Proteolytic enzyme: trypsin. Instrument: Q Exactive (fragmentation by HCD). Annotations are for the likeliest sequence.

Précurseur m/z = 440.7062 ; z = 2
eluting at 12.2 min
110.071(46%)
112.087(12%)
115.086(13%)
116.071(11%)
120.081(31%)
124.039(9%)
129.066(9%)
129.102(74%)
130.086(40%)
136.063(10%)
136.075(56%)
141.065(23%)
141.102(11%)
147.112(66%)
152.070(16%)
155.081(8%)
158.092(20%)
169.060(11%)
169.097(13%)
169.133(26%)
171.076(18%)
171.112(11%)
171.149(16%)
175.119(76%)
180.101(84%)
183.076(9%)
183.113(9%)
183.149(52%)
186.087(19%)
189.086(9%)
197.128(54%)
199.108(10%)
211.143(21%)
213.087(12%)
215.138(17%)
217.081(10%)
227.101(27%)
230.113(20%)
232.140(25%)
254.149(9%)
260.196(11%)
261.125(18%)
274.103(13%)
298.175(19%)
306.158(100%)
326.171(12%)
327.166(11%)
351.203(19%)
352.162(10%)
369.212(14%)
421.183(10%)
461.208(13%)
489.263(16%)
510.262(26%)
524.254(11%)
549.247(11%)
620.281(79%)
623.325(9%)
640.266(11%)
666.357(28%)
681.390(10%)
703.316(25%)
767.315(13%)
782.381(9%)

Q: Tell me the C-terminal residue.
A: R = arginine.

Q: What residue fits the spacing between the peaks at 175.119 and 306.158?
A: The step is 131.039; methionine (M) has residue mass 131.040 and matches it.

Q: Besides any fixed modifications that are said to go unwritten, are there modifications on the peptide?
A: Yes, oxidation on M2.

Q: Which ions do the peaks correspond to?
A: y1 +R 175.119 | y2 +M 306.158 | y3 +D 421.183 | y4 +Q 549.247 | y5 +A 620.281 | y6 +M(+15.99) 767.315 | b2 +LM(+15.99) 261.125 | y1-NH3 158.092 | y6-CH4SO 703.316 | b2-CH4SO 197.128 | Imm-R-NH3 112.087

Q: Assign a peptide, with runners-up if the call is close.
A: LM(+15.99)AQDMR (99%)

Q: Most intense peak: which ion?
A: The signal at m/z 306.158 is annotated y2: the last 2 residues (MR), charge 1+.

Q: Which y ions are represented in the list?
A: y1, y2, y3, y4, y5 and y6.